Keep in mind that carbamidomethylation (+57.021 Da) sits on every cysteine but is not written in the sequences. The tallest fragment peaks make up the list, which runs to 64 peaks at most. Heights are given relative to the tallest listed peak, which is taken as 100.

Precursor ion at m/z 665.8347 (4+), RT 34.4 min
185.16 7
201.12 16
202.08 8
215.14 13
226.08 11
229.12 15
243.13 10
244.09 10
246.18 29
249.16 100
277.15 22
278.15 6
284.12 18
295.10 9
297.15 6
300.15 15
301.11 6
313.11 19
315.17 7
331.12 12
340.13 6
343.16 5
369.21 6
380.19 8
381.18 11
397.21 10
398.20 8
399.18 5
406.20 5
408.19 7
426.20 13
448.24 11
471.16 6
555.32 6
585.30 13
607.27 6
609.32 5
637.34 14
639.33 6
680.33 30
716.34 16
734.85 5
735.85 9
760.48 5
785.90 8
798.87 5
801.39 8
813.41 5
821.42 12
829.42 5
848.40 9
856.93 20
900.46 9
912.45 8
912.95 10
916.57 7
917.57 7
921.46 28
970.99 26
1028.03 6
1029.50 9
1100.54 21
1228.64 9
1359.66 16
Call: YIENSIVEAANDLKAEAIMHSDVK (confidence 99%)
Modified residues: none | Precursor error: -2.5 ppm | Cleavages seen: 17 of 23 | Organism: Thermoclostridium stercorarium | Residues the ladder does not order: Y1-I2, N4-S5, N11-L13, S21-D22, V23-K24
Peak labels:
m/z 201.12: int(SI)
m/z 202.08: int(NS)
m/z 215.14: int(IE-CO)
m/z 226.08: int(EN-H2O)
m/z 229.12: int(VE)
m/z 243.13: int(IE)
m/z 244.09: int(EN)
m/z 246.18: y2
m/z 249.16: a2
m/z 277.15: b2
m/z 297.15: int(NSI-H2O)
m/z 300.15: int(VEA)
m/z 301.11: int(AND)
m/z 313.11: int(ENS-H2O)
m/z 315.17: int(NSI)
m/z 331.12: int(ENS)
m/z 340.13: int(HSD)
m/z 343.16: int(NDL)
m/z 406.20: b3
m/z 448.24: y4
m/z 471.16: int(MHSD)
m/z 585.30: y5
m/z 607.27: b5
m/z 716.34: y6
m/z 785.90: y14^2
m/z 821.42: y15^2
m/z 829.42: y7
m/z 856.93: y16^2
m/z 900.46: y8
m/z 912.45: y17-H2O^2
m/z 912.95: y17-NH3^2
m/z 921.46: y17^2
m/z 970.99: y18^2
m/z 1029.50: y9
m/z 1100.54: y10
m/z 1228.64: y11

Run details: Recorded for this sample: organism: SEM1b microbial consortium (Ruminiclostridium thermocellum, Coprothermobacter proteolyticus, Methanothermobacter thermautotrophicus and others); material: cells from culture; medium: spruce cellulose medium; time: 18 h. Digestion protease: trypsin. MS/MS on Q Exactive, fragmentation by HCD.